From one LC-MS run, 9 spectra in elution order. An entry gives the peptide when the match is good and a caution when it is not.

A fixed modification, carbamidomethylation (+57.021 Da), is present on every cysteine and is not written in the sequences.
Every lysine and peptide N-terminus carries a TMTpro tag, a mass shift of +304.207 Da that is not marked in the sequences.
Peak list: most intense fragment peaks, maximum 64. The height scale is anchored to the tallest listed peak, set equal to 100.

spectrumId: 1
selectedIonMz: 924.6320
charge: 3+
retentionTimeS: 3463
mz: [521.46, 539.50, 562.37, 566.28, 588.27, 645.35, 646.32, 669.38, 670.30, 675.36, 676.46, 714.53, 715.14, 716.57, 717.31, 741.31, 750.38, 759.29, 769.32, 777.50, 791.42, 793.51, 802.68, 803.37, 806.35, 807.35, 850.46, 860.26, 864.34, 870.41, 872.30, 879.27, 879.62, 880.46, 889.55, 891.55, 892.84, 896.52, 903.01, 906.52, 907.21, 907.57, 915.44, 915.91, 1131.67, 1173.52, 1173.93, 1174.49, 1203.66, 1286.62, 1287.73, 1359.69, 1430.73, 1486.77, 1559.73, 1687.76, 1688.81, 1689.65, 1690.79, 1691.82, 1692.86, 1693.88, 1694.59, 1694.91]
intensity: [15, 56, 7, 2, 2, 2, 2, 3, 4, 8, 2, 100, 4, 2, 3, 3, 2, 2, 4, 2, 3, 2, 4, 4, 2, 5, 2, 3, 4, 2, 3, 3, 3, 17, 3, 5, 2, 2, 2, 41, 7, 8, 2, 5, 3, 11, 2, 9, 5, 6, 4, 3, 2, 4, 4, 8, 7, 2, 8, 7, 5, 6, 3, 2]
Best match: no confident match

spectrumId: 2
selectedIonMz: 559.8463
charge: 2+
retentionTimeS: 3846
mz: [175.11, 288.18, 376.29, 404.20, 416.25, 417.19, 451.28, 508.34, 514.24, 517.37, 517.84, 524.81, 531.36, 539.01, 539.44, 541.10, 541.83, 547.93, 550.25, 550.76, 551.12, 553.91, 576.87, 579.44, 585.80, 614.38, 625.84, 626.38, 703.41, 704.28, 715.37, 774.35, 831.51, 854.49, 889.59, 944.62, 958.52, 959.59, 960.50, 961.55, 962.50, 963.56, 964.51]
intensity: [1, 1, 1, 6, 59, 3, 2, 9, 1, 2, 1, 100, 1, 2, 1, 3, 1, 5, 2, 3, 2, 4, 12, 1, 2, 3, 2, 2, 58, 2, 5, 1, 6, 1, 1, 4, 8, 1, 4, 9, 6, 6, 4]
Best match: VLADAGLR, probability 90%
Fragment assignments: 175.11 y1, 288.18 y2, 404.20 b1, 416.25 y4, 417.19 y4+i, 517.37 b2, 550.76 precursor-H2O²⁺, 703.41 b4, 704.28 b4+i, 715.37 y7, 831.51 b6, 944.62 b7

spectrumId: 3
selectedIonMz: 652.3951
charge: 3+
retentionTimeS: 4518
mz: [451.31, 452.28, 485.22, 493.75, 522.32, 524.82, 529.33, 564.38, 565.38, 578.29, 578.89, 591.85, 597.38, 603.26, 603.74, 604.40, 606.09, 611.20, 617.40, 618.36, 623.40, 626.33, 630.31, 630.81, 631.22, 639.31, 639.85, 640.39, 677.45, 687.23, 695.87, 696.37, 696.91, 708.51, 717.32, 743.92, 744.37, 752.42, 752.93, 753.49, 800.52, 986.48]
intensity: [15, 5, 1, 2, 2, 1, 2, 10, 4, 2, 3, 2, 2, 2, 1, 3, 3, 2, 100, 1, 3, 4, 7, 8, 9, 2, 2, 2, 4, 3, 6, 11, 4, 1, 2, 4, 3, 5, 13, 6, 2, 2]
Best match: none found

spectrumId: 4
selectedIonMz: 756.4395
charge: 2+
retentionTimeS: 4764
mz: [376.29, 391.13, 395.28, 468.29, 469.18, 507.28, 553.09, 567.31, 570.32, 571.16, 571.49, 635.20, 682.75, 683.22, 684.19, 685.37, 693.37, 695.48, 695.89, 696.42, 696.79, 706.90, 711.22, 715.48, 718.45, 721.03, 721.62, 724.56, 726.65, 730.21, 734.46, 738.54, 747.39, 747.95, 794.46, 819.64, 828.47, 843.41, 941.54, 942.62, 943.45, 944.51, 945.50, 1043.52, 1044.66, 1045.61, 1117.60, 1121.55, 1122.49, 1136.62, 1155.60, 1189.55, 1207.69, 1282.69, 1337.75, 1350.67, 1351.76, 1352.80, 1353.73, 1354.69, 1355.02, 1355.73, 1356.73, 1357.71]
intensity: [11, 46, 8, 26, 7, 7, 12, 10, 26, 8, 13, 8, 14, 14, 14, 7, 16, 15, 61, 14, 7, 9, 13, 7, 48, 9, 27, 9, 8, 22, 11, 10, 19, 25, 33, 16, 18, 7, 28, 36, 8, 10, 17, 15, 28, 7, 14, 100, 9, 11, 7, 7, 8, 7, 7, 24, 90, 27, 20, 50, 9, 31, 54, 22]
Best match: unassigned

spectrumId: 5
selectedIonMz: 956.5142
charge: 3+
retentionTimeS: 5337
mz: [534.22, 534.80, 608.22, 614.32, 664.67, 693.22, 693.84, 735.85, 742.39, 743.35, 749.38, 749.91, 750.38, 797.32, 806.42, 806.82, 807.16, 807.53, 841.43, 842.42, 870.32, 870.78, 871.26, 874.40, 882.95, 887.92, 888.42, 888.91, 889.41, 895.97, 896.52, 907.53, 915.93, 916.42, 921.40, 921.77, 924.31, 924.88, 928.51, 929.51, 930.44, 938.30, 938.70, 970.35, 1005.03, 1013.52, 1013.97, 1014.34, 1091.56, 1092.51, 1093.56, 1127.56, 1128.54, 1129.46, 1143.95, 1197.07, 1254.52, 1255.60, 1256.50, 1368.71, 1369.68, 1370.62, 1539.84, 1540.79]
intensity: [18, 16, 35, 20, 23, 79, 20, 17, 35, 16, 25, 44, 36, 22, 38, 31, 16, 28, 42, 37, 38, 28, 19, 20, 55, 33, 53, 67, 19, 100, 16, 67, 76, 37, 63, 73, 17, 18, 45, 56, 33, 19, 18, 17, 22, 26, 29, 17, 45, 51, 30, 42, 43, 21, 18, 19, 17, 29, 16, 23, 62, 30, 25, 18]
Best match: not identified

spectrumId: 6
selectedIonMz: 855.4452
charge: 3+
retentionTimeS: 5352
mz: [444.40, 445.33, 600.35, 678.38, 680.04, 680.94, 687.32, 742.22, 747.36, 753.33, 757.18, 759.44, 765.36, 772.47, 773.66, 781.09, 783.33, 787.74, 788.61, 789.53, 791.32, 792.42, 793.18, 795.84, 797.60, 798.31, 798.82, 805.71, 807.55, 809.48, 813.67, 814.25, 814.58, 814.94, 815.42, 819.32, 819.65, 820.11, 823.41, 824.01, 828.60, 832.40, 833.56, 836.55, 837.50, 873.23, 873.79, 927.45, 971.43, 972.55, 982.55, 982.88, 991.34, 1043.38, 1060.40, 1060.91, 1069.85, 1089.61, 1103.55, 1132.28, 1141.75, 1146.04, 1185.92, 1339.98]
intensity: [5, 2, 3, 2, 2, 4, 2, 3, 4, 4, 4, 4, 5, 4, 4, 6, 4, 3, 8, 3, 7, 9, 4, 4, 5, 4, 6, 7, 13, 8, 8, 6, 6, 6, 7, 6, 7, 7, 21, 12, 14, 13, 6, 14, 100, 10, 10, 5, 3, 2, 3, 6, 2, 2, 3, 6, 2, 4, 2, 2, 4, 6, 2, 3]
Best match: unassigned

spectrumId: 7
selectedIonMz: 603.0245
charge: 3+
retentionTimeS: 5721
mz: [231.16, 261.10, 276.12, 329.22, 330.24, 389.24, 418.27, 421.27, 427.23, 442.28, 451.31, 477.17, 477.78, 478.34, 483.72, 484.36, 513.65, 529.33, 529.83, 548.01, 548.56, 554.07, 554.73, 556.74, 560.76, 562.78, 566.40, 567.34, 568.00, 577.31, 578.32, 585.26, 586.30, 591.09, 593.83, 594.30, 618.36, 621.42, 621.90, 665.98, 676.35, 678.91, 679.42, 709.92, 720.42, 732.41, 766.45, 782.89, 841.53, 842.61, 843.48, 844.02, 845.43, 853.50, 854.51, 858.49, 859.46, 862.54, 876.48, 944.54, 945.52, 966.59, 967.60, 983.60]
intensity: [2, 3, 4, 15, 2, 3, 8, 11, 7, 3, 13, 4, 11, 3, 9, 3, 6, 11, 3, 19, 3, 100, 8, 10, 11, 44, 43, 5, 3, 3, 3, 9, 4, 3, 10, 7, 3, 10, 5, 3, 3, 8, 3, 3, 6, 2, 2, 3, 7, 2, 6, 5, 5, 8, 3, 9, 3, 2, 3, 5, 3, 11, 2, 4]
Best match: not identified

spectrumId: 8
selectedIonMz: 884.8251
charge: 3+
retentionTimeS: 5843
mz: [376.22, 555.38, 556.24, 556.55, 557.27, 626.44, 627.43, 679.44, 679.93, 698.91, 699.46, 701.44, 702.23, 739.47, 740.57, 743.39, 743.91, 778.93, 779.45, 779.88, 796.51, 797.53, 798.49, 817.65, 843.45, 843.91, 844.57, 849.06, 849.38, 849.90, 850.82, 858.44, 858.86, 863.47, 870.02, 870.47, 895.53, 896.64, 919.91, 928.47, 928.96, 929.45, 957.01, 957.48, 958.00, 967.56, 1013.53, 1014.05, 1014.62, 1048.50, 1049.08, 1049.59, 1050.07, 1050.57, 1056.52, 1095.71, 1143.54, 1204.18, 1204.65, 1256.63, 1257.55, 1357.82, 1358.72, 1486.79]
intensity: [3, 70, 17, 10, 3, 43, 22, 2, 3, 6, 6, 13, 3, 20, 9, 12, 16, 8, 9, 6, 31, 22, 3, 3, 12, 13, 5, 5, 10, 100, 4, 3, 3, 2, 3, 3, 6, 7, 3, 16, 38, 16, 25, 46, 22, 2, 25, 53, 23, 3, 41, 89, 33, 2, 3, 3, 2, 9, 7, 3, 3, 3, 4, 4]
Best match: none found

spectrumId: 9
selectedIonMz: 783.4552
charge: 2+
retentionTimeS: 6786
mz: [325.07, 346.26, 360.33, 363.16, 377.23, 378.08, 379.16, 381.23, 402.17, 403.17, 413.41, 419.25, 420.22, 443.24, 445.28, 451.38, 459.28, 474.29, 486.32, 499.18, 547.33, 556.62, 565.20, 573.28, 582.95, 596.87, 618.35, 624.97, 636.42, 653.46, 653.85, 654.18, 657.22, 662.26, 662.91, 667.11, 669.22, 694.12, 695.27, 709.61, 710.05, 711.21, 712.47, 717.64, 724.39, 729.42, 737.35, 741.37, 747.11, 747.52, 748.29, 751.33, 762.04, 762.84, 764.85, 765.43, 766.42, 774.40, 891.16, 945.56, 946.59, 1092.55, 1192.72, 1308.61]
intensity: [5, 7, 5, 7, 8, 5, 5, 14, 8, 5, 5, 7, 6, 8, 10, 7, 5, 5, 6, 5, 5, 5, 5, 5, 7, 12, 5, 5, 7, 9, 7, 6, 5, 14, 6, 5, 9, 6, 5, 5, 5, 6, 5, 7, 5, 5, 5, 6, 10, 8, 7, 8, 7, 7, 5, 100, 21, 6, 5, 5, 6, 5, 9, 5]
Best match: unidentified

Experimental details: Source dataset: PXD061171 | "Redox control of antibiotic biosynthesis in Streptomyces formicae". Species: Streptomyces formicae. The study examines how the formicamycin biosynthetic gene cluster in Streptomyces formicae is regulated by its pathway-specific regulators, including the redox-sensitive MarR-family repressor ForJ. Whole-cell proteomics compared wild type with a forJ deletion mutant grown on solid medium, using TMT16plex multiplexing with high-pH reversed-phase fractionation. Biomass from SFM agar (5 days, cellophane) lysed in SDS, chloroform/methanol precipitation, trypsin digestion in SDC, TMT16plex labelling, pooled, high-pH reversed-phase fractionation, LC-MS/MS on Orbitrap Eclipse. Recorded for this sample: material: whole-cell biomass; medium: SFM agar; time: 5 days growth. Proteolysis: trypsin. These are CID spectra acquired on Orbitrap Eclipse. Fragment tolerance: 0.5 m/z.